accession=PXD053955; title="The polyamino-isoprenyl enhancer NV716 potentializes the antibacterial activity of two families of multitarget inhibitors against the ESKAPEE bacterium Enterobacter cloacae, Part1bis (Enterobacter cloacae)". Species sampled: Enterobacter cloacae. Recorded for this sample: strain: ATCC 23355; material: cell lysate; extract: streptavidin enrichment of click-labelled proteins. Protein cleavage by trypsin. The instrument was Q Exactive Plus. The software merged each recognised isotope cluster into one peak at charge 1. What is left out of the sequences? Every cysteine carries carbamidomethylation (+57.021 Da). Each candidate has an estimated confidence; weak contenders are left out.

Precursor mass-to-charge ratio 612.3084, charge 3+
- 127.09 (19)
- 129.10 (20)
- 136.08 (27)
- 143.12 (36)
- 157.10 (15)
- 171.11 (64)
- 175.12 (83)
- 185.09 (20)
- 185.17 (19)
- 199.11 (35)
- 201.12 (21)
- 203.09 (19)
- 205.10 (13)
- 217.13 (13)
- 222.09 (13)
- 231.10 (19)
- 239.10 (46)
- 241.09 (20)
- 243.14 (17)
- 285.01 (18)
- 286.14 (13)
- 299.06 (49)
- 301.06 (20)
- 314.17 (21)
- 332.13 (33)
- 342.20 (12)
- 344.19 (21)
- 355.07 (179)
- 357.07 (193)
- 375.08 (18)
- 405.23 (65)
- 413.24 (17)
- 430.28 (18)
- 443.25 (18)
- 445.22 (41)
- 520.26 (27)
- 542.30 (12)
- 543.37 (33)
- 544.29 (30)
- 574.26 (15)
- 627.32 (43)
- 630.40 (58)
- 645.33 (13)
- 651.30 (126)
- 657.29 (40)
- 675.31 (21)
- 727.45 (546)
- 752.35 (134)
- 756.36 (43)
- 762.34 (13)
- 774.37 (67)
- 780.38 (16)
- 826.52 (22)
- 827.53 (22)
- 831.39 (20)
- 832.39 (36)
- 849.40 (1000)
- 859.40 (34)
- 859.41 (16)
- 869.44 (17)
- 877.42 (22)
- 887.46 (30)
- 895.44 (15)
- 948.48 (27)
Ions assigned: [(171.11, "internal PT-CO"), (175.12, "y1+"), (199.11, "internal PT"), (201.12, "internal VT"), (203.09, "b2+"), (231.10, "internal TE"), (243.14, "internal EL"), (314.17, "internal AEL"), (332.13, "b3+"), (342.20, "internal ELV"), (344.19, "internal TEL"), (405.23, "y3+"), (413.24, "internal AELV"), (443.25, "internal ELVT"), (445.22, "b4+"), (520.26, "y4+"), (544.29, "b5+"), (627.32, "b6-H2O+"), (645.33, "b6+"), (651.30, "y5+"), (752.35, "y6+"), (756.36, "b7-H2O+"), (774.37, "b7+"), (831.39, "y7-H2O+"), (832.39, "y7-NH3+"), (849.40, "y7+"), (869.44, "b8-H2O+"), (887.46, "b8+"), (948.48, "y8+")]
Rank 1: MAELVTELVPTMDMVR
Reliability: confident
Modifications: none
Molecular formula: C78H135N19O25S3
Error: -0.3 ppm
Matched intensity: 56%
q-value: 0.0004
Protein's organism: Enterobacter cloacae
Neutral mass: 1833.903 Da
Order taken from the database: M1-A2, M14-V15